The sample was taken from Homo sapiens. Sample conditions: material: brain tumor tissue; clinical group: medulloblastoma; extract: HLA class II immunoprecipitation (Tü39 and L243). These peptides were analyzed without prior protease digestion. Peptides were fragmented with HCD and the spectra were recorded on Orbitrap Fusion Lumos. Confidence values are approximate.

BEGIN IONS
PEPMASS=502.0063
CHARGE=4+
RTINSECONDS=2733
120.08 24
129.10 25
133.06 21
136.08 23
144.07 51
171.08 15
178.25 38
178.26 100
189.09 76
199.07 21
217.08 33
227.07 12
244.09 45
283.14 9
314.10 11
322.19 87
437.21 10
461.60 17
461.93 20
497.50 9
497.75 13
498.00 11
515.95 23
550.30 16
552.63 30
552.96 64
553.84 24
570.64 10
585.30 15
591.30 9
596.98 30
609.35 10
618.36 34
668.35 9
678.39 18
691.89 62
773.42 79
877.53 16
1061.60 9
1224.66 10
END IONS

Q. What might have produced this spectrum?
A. DTDQYFETKAKKLDFR
Certainty: very strong

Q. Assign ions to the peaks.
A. 322.19 y2; 773.42 y12²⁺; 189.09 a2; 691.89 y11²⁺; 244.09 int DQ; 618.36 y10²⁺; 217.08 b2; 596.98 y14³⁺; 120.08 imm. F; 553.84 y9²⁺; 136.08 imm. Y; 515.95 y12³⁺; 199.07 b2-H2O; 461.93 y11³⁺+i; 678.39 y5; 461.60 y11³⁺; 550.30 y4; 877.53 y7; 497.75 p-NH3⁴⁺; 314.10 b3-H2O; 498.00 p-NH3⁴⁺+i; 437.21 y3; 609.35 y10-H2O²⁺; 497.50 p-H2O⁴⁺

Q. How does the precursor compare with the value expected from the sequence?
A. Calculated m/z 502.0061 implies an error of +0.4 ppm.